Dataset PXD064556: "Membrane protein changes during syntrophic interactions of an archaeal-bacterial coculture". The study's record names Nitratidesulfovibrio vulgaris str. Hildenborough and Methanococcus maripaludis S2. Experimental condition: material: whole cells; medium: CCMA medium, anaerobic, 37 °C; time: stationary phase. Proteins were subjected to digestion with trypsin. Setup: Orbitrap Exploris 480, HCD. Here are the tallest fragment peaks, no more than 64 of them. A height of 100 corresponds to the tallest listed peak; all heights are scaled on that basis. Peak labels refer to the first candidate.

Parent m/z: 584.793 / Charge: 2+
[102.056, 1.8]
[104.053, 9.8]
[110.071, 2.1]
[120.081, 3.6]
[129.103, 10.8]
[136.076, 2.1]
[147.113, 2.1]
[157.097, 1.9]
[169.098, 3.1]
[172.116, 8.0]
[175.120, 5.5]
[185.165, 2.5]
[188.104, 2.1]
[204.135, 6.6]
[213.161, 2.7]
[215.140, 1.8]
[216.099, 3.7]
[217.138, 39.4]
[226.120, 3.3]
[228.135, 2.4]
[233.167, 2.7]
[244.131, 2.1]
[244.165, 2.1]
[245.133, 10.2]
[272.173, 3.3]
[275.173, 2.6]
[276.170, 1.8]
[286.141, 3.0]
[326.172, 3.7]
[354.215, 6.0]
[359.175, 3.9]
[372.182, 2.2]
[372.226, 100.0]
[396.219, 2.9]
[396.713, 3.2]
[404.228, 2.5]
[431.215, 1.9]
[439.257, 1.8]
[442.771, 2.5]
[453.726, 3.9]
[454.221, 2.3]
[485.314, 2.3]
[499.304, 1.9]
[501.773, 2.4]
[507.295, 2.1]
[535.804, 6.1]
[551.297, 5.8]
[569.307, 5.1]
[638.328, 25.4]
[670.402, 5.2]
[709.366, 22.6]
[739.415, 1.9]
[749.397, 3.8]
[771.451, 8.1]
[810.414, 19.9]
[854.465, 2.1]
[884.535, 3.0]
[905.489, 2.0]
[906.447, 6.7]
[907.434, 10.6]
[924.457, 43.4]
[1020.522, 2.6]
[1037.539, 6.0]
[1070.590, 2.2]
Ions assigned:
- 104.053: imm M
- 120.081: imm F
- 175.120: y1
- 188.104: internal NT-CO
- 216.099: internal NT
- 217.138: a2
- 228.135: internal LN
- 245.133: b2
- 276.170: y2
- 359.175: b3
- 404.228: y3
- 453.726: y8-H2O++
- 454.221: y8-NH3++
- 551.297: y4
- 638.328: y5
- 709.366: y6
- 810.414: y7
- 906.447: y8-H2O
- 907.434: y8-NH3
- 924.457: y8
- 1020.522: y9-NH3
- 1037.539: y9
Assignment: MLNTASFQTR
Conf.: 0.99
Elemental formula: C49H81N15O16S; Calculated mass: 1167.5706 Da; Bonds covered: 9 of 9; Precursor neutral mass: 1167.571 Da; Order not fixed by the main ion series: none